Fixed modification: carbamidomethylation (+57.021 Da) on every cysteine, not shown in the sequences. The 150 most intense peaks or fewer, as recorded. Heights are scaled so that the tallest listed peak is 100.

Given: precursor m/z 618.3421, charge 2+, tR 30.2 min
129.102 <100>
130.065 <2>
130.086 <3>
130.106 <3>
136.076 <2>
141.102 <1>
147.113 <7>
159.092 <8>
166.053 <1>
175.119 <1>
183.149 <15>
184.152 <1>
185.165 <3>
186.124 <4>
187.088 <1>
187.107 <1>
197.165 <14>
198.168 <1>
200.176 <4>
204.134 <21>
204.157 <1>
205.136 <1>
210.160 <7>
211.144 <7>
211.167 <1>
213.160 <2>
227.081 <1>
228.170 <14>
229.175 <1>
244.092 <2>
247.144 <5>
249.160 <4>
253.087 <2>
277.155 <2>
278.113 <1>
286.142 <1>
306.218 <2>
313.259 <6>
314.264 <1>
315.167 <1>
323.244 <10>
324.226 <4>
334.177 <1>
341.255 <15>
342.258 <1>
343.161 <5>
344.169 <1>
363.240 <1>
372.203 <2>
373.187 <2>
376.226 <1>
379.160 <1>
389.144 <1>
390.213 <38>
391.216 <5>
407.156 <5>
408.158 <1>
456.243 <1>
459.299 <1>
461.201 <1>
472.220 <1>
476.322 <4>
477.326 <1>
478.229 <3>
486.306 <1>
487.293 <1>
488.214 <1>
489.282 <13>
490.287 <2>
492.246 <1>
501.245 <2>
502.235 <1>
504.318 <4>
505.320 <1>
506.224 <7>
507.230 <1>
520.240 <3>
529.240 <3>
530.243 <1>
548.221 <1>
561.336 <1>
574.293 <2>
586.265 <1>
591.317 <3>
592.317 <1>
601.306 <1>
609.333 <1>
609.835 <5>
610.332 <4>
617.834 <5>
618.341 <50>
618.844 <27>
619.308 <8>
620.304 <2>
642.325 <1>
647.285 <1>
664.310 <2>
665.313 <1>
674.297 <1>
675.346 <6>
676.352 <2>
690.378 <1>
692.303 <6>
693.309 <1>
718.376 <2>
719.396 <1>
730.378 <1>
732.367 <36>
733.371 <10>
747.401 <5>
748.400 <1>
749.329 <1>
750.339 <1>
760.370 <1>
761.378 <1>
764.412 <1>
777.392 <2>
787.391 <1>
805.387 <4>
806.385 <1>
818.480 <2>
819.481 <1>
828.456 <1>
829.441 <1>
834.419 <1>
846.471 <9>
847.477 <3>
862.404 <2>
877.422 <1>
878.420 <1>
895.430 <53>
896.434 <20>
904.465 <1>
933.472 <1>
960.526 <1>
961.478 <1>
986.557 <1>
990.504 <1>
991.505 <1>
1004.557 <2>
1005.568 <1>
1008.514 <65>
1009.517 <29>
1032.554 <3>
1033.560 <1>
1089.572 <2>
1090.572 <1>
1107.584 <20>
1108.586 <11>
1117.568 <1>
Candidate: KVIYGGEVWGK
Conf.: 99%
Modified residues: none
Calculated monoisotopic mass: 1234.6710 Da
Precursor error: -1.1 ppm
Backbone bonds with an ion: 9 of 10
Residues whose order the peaks leave open: G6-E7
Annotated peaks: 129.102 y(1)-H2O | 1008.514 y(9) | 895.430 y(8) | 618.341 prec^2 | 390.213 y(3) | 732.367 y(7) | 1009.517 y(9) 13C | 618.844 prec^2 13C | 204.134 y(2) | 1107.584 y(10) | 896.434 y(8) 13C | 341.255 b(3) | 228.170 b(2) | 489.282 y(4) | 1108.586 y(10) 13C | 323.244 b(3)-H2O | 733.371 y(7) 13C | 846.471 b(8) | 159.092 W immonium | 211.144 b(2)-NH3 | 210.160 b(2)-H2O | 147.113 y(1) | 313.259 a(3) | 675.346 y(6) | 343.161 internal GGEV | 407.156 internal YGGE | 609.835 prec-NH3^2 | 747.401 b(7) | 391.216 y(3) 13C | 504.318 b(4) | 200.176 a(2) | 476.322 a(4) | 186.124 y(2)-H2O | 249.160 internal IY-CO | 610.332 prec-NH3^2 13C | 324.226 b(3)-NH3 | 1032.554 b(9) | 130.106 y(1)-H2O 13C | 130.086 y(1)-NH3 | 185.165 internal VI-CO | 847.477 b(8) 13C | 1089.572 b(10) | 277.155 internal IY | 818.480 a(8) | 136.076 Y immonium | 490.287 y(4) 13C | 676.352 y(6) 13C | 213.160 internal VI | 244.092 internal GGE | 1004.557 a(9) | 373.187 y(3)-NH3 | 372.203 y(3)-H2O | 609.333 prec-H2O^2 | 342.258 b(3) 13C | 1033.560 b(9) 13C | 1090.572 b(10) 13C | 877.422 y(8)-H2O | 748.400 b(7) 13C | 472.220 internal GEVW | 561.336 b(5) | 730.378 b(7)-NH3 | 990.504 y(9)-H2O | 819.481 a(8) 13C | 205.136 y(2) 13C | 1005.568 a(9) 13C | 829.441 b(8)-NH3 | 229.175 b(2) 13C | 878.420 y(8)-H2O 13C | 314.264 a(3) 13C | 486.306 b(4)-H2O | 408.158 internal YGGE 13C | 991.505 y(9)-H2O 13C | 278.113 internal YGG | 828.456 b(8)-H2O | 477.326 a(4) 13C | 187.107 y(2)-NH3 | 334.177 internal IYG | 505.320 b(4) 13C | 487.293 b(4)-NH3

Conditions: Sample conditions: run type: standard. Fragmented using HCD. No biological sample was used; the peptides were synthesised.